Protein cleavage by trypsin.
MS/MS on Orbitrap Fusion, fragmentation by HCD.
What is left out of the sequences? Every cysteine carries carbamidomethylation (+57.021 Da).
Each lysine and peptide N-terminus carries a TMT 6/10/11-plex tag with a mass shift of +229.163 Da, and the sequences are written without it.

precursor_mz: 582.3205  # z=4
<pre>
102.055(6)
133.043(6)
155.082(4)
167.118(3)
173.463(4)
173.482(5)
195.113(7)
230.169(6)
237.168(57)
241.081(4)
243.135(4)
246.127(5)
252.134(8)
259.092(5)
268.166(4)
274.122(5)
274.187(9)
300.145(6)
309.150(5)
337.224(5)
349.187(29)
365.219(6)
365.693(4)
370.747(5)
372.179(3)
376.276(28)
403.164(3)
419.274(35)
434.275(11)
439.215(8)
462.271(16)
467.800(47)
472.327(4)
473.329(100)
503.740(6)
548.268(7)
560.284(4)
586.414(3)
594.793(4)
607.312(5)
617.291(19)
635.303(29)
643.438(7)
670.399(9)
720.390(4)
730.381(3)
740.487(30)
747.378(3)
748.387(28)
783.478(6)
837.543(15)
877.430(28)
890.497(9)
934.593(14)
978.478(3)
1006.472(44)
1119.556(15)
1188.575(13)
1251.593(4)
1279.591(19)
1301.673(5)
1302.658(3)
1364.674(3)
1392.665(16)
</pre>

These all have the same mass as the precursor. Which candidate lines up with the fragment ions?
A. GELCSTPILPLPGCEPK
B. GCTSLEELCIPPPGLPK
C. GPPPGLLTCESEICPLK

Chosen: B (GCTSLEELCIPPPGLPK).

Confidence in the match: secure
Fragment annotation: 102.055 = imm(E), 133.043 = imm(C(cam)), 155.082 = int PG, 167.118 = int PP-CO, 195.113 = int PP, 230.169 = whole tag, 237.168 = y2++, 241.081 = int EE-H2O, 243.135 = int LE, 246.127 = int LC-CO, 252.134 = int PPG, 259.092 = int EE, 268.166 = int PGL, 274.122 = int LC, 349.187 = int PPPG, 365.219 = int PPGL, 370.747 = y5++, 372.179 = int LEE, 376.276 = y1+, 403.164 = int ELC, 419.274 = y6++, 462.271 = int PPPGL, 467.800 = y7++, 473.329 = y2+, 548.268 = b3+, 586.414 = y3+, 607.312 = a4+, 617.291 = b4-H2O+, 635.303 = b4+, 643.438 = y4+, 720.390 = a5+, 730.381 = b5-H2O+, 740.487 = y5+, 748.387 = b5+, 837.543 = y6+, 877.430 = b6+, 934.593 = y7+, 978.478 = a7+, 1006.472 = b7+, 1119.556 = b8+, 1251.593 = a9+, 1279.591 = b9+, 1364.674 = a10+, 1392.665 = b10+